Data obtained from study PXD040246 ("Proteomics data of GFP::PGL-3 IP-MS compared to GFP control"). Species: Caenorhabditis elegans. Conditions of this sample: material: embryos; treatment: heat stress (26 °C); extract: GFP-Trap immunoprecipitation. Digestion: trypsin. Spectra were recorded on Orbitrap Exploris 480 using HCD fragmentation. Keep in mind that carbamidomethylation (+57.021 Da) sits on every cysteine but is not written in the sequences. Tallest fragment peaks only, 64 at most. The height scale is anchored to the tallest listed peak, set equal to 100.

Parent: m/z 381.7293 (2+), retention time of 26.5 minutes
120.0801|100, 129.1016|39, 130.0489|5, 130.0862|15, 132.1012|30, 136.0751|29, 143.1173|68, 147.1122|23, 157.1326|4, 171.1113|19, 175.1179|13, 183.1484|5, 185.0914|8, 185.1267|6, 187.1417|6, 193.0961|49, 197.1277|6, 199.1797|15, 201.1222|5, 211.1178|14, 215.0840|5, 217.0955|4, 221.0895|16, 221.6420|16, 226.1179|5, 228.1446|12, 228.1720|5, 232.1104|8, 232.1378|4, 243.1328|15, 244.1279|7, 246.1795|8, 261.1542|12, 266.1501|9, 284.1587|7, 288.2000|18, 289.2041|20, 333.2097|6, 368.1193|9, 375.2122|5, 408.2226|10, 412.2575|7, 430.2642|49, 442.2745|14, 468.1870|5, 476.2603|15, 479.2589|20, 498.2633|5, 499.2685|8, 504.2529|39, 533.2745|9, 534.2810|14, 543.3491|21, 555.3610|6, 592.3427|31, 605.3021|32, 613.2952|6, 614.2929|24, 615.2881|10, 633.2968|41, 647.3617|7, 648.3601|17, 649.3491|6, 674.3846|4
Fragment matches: 120.0801: F immonium, 129.1016: y1-H2O, 130.0862: y1-NH3, 143.1173: a2, 147.1122: y1, 171.1113: b2, 244.1279: y2-NH3, 261.1542: y2, 408.2226: y3, 479.2589: y4, 592.3427: y5, 674.3846: y6-NH3
Best candidate: AVIAFNK, probability 95%
PTMs: none; Elemental formula: C36H59N9O9; Calculated mass: 761.4436 Da; Protein: RNA polymerase-associated protein CTR9 (ctr-9, Q03560); Protein's organism: Caenorhabditis elegans; Residues whose order the peaks leave open: A1-V2